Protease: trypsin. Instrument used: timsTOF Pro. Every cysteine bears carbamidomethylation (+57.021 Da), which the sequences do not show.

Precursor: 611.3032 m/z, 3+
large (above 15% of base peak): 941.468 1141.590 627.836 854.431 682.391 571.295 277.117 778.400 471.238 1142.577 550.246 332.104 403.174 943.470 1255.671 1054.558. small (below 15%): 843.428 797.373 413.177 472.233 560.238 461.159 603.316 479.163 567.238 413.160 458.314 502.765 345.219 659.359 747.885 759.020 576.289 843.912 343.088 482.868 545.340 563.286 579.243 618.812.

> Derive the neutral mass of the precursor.
M = (m/z − 1.00728) × 3 = 1830.888 Da.

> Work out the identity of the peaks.
y3: 345.219
y4: 458.314
y5: 545.340
y6: 682.391
y8: 854.431
y9: 941.468
y9++: 471.238
y10: 1054.558
y11: 1141.590
y11++: 571.295
y12++: 627.836
y15++: 778.400
b2: 277.117
b4: 479.163
b4-H2O: 461.159
b5-H2O: 560.238
internal EDS: 332.104

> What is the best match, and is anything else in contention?
FEDSVISLSGDHSIIGR [99%]

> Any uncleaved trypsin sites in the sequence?
The peptide contains none.

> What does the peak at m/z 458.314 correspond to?
m/z 458.314 is due to y4, that is, the last 4 residues (IIGR), charge 1+.